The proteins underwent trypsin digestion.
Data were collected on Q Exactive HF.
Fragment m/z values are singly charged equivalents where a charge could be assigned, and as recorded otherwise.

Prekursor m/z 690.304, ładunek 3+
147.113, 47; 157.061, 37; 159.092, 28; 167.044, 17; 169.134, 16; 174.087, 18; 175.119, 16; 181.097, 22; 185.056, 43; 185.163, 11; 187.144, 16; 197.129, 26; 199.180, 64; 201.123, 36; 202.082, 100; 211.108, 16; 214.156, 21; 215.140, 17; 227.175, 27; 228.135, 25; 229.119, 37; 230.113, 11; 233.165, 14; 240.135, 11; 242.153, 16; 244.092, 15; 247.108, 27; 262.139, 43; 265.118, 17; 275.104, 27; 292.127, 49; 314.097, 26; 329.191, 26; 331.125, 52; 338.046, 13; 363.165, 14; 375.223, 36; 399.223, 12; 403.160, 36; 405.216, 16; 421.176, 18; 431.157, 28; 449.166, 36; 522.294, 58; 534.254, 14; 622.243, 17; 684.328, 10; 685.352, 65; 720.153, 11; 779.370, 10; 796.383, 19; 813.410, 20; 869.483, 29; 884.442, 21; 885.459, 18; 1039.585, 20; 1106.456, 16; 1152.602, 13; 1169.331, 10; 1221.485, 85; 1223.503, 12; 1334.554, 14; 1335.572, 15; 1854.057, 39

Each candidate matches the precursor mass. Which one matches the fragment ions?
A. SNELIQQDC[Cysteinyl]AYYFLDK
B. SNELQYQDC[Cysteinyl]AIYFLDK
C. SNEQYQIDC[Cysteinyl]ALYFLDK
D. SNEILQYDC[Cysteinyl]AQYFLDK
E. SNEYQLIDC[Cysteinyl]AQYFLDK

E

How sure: 0.90
Fragment annotation: 202.082 (b2); 1221.485 (y9); 685.352 (y5); 199.180 (int. LI-CO); 522.294 (y4); 331.125 (b3); 292.127 (int. YQ); 147.113 (y1); 262.139 (y2); 185.056 (b2-NH3); 229.119 (int. ID); 375.223 (y3); 201.123 (int. ID-CO); 227.175 (int. LI); 314.097 (b3-NH3); 884.442 (y7); 813.410 (y6); 796.383 (y6-NH3); 174.087 (a2); 622.243 (b5); 1106.456 (y8); 244.092 (int. NE); 534.254 (int. EYQL); 363.165 (int. AQY); 1334.554 (y10); 338.046 (int. DC[Cysteinyl]); 779.370 (y12-H2O++)